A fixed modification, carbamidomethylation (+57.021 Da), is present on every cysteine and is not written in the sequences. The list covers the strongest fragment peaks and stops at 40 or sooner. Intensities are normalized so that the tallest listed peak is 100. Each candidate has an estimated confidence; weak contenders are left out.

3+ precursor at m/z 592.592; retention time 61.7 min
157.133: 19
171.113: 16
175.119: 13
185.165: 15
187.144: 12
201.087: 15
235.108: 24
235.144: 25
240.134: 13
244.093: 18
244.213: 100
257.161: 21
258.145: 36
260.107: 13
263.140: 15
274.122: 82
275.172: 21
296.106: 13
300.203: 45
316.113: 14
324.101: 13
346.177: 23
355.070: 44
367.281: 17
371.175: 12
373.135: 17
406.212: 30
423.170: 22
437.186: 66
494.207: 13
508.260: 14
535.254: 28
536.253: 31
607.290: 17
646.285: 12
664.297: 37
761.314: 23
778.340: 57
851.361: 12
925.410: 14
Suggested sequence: LCYVAEDFNEEMQK
How sure: 0.99
Mods: only the fixed ones
Theoretical neutral mass: 1774.7542 Da
Intensity explained: 67%
Backbone bonds with an ion: 10 of 13
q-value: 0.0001
Assignments: 275.172 y2, 406.212 y3, 535.254 y4, 664.297 y5, 778.340 y6, 925.410 y7, 274.122 b2, 437.186 b3, 536.253 b4, 607.290 b5, 851.361 b7, 257.161 y2-18, 258.145 y2-17, 646.285 y5-18, 761.314 y6-17, 508.260 a4, 171.113 internal VA, 201.087 internal AE, 235.144 internal YV-28, 244.093 internal NE, 260.107 internal MQ, 263.140 internal YV, 296.106 internal CY-28, 316.113 internal AED, 324.101 internal CY, 373.135 internal NEE, 423.170 internal CYV, 494.207 internal CYVA

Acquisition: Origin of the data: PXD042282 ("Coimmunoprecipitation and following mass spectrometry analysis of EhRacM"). This one is from Entamoeba histolytica HM-1:IMSS. Sample details: strain: HM-1:IMSS; material: trophozoites; genotype: empty vector (pEhEx-HA mock); treatment: DSP crosslinking; medium: BIS medium; extract: anti-HA co-immunoprecipitation eluate. Peptides were produced with trypsin as the protease. Spectra from Orbitrap Fusion Lumos.